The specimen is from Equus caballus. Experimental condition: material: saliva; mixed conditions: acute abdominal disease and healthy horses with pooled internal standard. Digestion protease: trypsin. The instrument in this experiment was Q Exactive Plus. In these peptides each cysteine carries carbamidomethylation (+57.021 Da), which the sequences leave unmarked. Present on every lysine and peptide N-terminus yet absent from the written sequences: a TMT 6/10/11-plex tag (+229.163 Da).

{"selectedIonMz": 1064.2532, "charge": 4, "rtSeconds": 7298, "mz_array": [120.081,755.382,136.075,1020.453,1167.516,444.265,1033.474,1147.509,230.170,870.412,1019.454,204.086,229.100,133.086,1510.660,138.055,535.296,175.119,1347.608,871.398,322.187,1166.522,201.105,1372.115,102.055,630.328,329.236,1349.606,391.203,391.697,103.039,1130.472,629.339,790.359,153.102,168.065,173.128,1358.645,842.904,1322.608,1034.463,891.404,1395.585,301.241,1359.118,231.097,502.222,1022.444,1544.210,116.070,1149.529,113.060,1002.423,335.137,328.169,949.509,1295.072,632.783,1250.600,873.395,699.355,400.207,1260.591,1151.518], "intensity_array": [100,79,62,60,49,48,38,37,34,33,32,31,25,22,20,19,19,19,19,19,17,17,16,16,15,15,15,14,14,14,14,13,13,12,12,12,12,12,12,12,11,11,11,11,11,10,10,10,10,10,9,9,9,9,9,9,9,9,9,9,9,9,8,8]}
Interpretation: VN[Deamidated]GECTEFPMVFDKTEEDGVYSLNYDGYNVFR
Conf.: 99%
Not ruled out: nothing close
Modifications: deamidation on N2
Chemical formula: C184[13C]8H279N41[15N]2O62S2
Theoretical neutral mass: 4252.9651 Da
Mass error: +4.4 ppm
Source protein: Major allergen Equ c 1 (Q95182)
Species: Equus caballus
Precursor neutral mass: 4252.984 Da
Peak identities: imm. E (102.06) | imm. F (120.08) | imm. Y (136.08) | y1 (175.12) | internal-PM-CO (201.11) | internal-PM (229.10) | cleaved tag (230.17) | internal-TE (231.10) | a1 (301.24) | y2 (322.19) | internal-PMV (328.17) | b1 (329.24) | internal-GYN (335.14) | b2 (444.27) | y4 (535.30) | b4 (630.33) | y6 (755.38) | b5 (790.36) | y7 (870.41) | b6-H2O (873.40) | b6 (891.40) | b7-H2O (1002.42) | b7 (1020.45) | y8 (1033.47) | y9-NH3 (1130.47) | y9 (1147.51) | b8 (1167.52) | y10 (1260.59) | y11 (1347.61) | y21-NH3(2+) (1372.12) | b10 (1395.59) | y24(2+) (1544.21)